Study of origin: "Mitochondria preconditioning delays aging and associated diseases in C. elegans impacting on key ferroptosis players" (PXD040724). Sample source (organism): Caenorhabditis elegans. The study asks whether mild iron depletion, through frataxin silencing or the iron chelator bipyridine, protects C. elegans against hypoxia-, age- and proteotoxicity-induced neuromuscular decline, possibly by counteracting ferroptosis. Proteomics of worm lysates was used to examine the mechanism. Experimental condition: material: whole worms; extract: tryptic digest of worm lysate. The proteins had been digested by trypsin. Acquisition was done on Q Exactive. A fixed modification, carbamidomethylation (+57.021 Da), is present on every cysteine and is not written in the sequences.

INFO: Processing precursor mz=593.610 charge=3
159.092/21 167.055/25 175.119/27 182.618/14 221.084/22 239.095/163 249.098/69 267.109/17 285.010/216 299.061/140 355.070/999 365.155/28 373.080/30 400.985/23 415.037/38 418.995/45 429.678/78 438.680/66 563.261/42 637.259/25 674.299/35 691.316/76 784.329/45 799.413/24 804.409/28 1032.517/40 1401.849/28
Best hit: EHASGHQEVLQAAMDR
Match probability: 90%
Formula: C72H115N25O26S; Calculated monoisotopic mass: 1777.8166 Da; Bonds covered: 7 of 15; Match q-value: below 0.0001; Protein match: Transaldolase (tald-1, Q966C7); Position in protein: 60-75; Precursor neutral mass: 1777.808 Da
Peak labels: y1 at 175.12; b2-H2O at 249.10; b2 at 267.11; b7-H2O^2 at 365.16; b8-H2O^2 at 429.68; b8^2 at 438.68; y5 at 563.26; y6-NH3 at 674.30; y6 at 691.32; y7 at 804.41; y9 at 1032.52